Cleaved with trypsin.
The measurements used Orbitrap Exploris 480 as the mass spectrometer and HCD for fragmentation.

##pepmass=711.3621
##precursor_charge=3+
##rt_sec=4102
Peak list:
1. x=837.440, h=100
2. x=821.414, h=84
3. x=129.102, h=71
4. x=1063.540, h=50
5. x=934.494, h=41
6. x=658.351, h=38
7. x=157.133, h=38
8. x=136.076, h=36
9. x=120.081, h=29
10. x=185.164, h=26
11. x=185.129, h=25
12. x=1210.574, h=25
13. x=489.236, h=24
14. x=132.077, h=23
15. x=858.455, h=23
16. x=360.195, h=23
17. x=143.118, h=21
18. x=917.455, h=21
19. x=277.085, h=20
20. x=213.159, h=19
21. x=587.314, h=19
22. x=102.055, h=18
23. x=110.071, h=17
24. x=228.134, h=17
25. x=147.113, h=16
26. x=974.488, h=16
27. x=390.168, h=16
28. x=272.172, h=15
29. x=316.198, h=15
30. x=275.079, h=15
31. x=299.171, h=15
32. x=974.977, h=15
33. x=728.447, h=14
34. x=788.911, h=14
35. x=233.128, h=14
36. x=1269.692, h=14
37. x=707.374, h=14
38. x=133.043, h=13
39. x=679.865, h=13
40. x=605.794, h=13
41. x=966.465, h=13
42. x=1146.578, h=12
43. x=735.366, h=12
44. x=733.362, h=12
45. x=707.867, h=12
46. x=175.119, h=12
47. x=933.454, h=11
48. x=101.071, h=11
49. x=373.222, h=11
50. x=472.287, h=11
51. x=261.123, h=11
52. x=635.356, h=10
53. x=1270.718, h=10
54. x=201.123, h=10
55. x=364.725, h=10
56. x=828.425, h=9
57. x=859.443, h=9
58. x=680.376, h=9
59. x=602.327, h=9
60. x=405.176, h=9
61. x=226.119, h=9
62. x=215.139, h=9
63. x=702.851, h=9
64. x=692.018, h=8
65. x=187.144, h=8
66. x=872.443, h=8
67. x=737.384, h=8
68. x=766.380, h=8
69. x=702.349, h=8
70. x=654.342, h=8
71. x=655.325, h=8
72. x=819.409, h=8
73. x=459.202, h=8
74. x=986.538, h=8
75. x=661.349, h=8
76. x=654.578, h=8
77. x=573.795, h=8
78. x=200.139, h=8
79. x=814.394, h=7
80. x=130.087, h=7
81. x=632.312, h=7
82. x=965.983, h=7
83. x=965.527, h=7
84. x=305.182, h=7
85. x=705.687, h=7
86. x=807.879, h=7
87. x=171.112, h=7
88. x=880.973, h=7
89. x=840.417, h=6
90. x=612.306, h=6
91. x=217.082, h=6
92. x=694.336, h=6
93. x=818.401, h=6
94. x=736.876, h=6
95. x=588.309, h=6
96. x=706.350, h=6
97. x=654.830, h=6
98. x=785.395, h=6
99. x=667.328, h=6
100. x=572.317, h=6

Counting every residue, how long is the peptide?
The peptide has 20 residues.

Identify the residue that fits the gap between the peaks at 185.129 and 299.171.
Here the gap is 114.042, a match for asparagine (N) with its residue mass of 114.043.

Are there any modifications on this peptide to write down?
Yes, the peptide has carbamidomethylation on C4.

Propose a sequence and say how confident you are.
ALNC(+57.02)PYGSPSVKPDDLLSAK
Est. probability: 99%

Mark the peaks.
mz,ion
129.10,y1-H2O
130.09,y1-NH3
133.04,immonium C(cam)
136.08,immonium Y
147.11,y1
157.13,a2
185.13,b2
200.14,y2-H2O
201.12,y2-NH3
299.17,b3
305.18,y3
405.18,internal PYGS
459.20,b4
635.36,y12 2+
705.69,prec-NH3 3+
707.37,y14 2+
788.91,y15 2+
828.43,y16-H2O 2+
837.44,y16 2+
858.46,y8
917.46,y17 2+
974.49,y18 2+
1269.69,y12

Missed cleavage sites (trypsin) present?
Zero missed sites.

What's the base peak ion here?
That's y16 2+ at m/z 837.440, in other words the last 16 residues (PYGSPSVKPDDLLSAK), charge 2+.

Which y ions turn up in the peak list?
y1, y3, y8, y12, y14, y15, y16, y17 and y18.